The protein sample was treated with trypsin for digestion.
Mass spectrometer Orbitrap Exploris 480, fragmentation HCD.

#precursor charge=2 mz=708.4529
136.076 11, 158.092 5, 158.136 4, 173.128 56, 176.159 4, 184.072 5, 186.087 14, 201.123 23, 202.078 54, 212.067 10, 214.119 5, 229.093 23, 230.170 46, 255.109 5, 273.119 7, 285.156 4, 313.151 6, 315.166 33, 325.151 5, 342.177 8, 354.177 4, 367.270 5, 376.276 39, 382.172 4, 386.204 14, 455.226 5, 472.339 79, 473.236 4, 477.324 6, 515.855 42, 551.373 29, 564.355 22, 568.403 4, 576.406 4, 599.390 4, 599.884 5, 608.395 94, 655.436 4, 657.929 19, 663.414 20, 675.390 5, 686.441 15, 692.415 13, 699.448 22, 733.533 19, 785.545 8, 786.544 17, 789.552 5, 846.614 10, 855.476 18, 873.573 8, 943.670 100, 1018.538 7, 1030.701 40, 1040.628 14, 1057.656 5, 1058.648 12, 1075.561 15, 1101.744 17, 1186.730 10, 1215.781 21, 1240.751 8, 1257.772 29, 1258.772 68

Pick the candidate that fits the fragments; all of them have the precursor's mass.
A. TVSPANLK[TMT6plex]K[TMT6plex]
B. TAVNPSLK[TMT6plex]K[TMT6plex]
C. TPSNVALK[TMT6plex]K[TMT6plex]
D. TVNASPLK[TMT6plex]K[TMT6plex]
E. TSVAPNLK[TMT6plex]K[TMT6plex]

It's D: TVNASPLK[TMT6plex]K[TMT6plex].

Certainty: firm
Ions assigned: [(158.092, "int. NA-CO"), (173.128, "a2"), (186.087, "int. NA"), (201.123, "b2"), (214.119, "int. VN"), (230.170, "tag ion"), (255.109, "int. NAS-H2O"), (273.119, "int. NAS"), (285.156, "int. VNA"), (315.166, "b3"), (376.276, "y1"), (386.204, "b4"), (455.226, "b5-H2O"), (472.339, "y4++"), (473.236, "b5"), (515.855, "y5++"), (551.373, "y6++"), (568.403, "int. PLK[TMT6plex]"), (599.390, "y7-H2O++"), (599.884, "y7-NH3++"), (608.395, "y7++"), (655.436, "int. SPLK[TMT6plex]"), (657.929, "y8++"), (699.448, "parent-H2O++"), (733.533, "y2"), (846.614, "y3"), (943.670, "y4"), (1030.701, "y5"), (1040.628, "b8"), (1101.744, "y6"), (1215.781, "y7")]